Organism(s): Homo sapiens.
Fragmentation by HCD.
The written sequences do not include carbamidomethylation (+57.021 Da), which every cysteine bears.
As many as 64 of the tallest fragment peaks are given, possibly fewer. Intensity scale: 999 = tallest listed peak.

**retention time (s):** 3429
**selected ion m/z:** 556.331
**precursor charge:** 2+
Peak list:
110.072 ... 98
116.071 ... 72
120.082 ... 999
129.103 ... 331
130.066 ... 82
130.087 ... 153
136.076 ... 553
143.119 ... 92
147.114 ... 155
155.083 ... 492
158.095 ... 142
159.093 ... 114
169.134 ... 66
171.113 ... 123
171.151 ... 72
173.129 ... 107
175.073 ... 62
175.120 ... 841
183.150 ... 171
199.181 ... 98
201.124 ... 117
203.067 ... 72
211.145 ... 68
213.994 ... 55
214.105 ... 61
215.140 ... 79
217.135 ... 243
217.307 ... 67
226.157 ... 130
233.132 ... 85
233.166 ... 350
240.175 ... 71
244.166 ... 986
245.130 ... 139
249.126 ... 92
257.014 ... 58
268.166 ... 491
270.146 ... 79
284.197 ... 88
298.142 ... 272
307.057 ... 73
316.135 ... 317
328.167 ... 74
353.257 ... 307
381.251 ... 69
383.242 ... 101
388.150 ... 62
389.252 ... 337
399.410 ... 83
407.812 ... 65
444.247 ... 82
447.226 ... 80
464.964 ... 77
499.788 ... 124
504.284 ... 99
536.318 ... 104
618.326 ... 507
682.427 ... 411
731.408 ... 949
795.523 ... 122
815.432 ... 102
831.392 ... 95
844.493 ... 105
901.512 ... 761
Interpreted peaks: y1 at 175.120 | y3 at 389.252 | y4 at 504.284 | y5 at 618.326 | y6 at 731.408 | y7 at 844.493 | y8 at 901.512 | y9²⁺ at 499.788 | b2 at 211.145 | b3 at 268.166 | b4 at 381.251 | y1-NH3 at 158.095 | a2 at 183.150 | a3 at 240.175 | a4 at 353.257 | int. GIL at 284.197
Ranking:
1. LPGILNDTLR: 0.99
Elemental formula: C49H86N14O15
Theoretical neutral mass: 1110.6397 Da
Explained intensity: 38%
Backbone bonds with an ion: 8 of 9
Organism: Homo sapiens
Precursor neutral mass: 1110.647 Da
Residues the ladder does not order: T8-L9